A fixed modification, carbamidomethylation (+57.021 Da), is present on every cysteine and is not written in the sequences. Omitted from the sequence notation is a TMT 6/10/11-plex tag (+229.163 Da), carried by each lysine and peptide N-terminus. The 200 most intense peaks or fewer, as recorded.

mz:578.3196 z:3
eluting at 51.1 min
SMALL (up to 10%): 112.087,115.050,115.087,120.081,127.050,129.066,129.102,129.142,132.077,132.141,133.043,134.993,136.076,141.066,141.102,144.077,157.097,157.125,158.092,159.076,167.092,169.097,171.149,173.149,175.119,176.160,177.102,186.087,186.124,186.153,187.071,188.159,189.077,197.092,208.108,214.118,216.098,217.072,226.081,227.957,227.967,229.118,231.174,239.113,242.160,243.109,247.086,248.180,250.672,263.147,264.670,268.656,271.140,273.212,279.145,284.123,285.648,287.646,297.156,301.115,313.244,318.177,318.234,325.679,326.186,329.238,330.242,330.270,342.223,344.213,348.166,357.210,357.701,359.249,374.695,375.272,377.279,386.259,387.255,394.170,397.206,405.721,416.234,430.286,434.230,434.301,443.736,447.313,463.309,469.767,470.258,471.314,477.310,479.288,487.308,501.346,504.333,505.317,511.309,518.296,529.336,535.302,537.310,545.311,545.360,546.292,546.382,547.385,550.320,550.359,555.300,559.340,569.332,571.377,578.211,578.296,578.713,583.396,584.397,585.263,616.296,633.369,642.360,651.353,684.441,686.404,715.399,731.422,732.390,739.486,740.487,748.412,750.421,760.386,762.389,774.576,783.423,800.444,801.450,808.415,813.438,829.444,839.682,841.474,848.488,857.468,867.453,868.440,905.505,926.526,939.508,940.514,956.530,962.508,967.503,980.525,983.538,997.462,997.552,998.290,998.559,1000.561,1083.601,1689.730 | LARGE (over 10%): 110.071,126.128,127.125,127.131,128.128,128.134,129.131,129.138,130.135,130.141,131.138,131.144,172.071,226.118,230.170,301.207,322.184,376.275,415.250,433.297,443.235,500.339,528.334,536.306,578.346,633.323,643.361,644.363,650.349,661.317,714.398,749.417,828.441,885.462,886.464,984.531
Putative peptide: ANIDANGVVNCK
Confidence in the match: very high, 99%
PTMs: only the fixed ones; Mass error: +1.5 ppm; Cleavages seen: 11 of 11; Order not fixed by the main ion series: none
Explained peaks: y1 376.275; y2 536.306; y2(2+) 268.656; y3 650.349; y3(2+) 325.679; y4 749.417; y5 848.488; y6 905.505; b1 301.207; b2 415.250; b3 528.334; b4 643.361; b5 714.398; b6 828.441; b7 885.462; b8 984.531; b9 1083.601; y1-NH3 359.249; y2-H2O 518.296; y3-NH3 633.323; y4-NH3 732.390; y5-NH3(2+) 416.234; b3-NH3 511.309; b7-H2O 867.453; b7-NH3 868.440; b8-NH3 967.503; a1 273.212; a2 387.255; a3 500.339; a5 686.404; a6 800.444; a7 857.468; a8 956.530; int(GV-CO) 129.102; int(NG-CO) 144.077; int(GV) 157.097; int(AN-CO) 158.092; int(DA-CO) 159.076; int(NG) 172.071; int(AN) 186.087; int(VN-CO) 186.124; int(DA) 187.071; int(VN) 214.118; int(ID) 229.118; int(ANG) 243.109; int(NGV) 271.140; int(DAN) 301.115; imm(C(cam)) 133.043; whole tag 230.170; tag reporter 126.128; tag reporter 127.125; tag reporter 127.131; tag reporter 128.128; tag reporter 128.134; tag reporter 129.131; tag reporter 129.138; tag reporter 129.142; tag reporter 130.135; tag reporter 130.141; tag reporter 131.138; tag reporter 131.144; tag reporter 13C 132.141; whole tag 13C 231.174; y1 13C 377.279; a3 13C 501.346; b3 13C 529.336; y2 13C 537.310; b4 13C 644.363; y3 13C 651.353; b5 13C 715.399; y4 13C 750.421; a6 13C 801.450; b6 13C 829.444; b7 13C 886.464

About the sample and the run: Sample from Drosophila melanogaster. Sample details: material: embryos; time: 18-24 h after egg laying; extract: anti-HA immunoprecipitation; mixed conditions: BRWD3-HA IP and Oregon-R control IP, 3 replicates each. Peptides were generated by digestion with trypsin. Recorded with HCD fragmentation (instrument: Orbitrap Fusion).